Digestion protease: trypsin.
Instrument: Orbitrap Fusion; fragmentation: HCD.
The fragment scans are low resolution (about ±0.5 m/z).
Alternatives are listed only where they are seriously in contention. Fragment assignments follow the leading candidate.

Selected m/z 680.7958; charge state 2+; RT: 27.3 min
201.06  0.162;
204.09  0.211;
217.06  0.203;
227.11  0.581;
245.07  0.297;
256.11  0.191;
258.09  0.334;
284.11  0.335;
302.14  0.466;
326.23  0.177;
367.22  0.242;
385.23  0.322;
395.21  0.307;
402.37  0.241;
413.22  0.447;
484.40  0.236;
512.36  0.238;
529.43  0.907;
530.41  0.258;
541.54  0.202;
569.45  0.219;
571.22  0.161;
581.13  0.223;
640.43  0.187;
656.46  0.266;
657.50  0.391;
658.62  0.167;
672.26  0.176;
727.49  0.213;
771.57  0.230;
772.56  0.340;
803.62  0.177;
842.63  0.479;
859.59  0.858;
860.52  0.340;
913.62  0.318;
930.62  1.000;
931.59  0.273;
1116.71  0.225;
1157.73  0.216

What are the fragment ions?
y5 529.43
y6 +K 657.50
y7 +D 772.56
y8 +S 859.59
y9 +A 930.62
y11 +GE 1116.71
b3 +EDG 302.14
b11 1157.73
y5-NH3 512.36
y6-NH3 640.43
y9-NH3 913.62
b4-H2O 413.22
b5-H2O 484.40
prec-H2O²⁺ 672.26
y6 iso1 658.62
y8 iso1 860.52
y9 iso1 931.59

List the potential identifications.
EDGEASDKPLDNA - 0.99

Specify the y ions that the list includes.
y5, y6, y7, y8, y9 and y11.

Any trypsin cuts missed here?
No site was missed.

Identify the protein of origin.
Calcium-dependent protein kinase 3 (CPK3, Q42479), residues 338 to 350 (other genes whose proteins hold it: 1).